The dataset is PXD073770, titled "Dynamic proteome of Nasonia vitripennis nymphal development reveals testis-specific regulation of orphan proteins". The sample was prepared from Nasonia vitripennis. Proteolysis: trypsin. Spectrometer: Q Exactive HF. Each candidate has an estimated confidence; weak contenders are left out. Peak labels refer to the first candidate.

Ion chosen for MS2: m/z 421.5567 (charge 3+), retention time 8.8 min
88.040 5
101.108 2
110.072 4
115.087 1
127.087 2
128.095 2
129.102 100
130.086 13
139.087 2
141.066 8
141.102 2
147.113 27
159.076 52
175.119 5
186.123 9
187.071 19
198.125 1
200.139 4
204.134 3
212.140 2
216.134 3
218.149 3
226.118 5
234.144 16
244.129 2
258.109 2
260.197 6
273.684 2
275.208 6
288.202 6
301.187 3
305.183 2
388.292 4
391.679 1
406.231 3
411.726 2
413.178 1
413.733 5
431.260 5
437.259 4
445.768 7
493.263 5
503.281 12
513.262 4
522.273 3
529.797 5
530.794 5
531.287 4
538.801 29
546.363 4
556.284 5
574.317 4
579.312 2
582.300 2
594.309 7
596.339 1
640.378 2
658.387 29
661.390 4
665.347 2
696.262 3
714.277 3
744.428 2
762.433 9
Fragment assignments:
- y1, 147.11
- y2, 275.21
- y3, 388.29
- y5, 546.36
- y5^2+, 273.68
- y6, 661.39
- y7, 762.43
- y8^2+, 445.77
- y9^2+, 503.28
- y10^2+, 538.80
- y11^2+, 574.32
- b2, 187.07
- b3, 258.11
- y1-H2O, 129.10
- y1-NH3, 130.09
- y7-H2O, 744.43
- y8-NH3^2+, 437.26
- y10-H2O^2+, 529.80
- a1, 88.04
- a2, 159.08
- int DK-CO, 216.13
- int DK, 244.13
- imm. K, 101.11
Ranking: {"DAADKTDSAIKK": "55%", "DAADKTDASIKK": "35%"}
Another sequence also explains some of the peaks.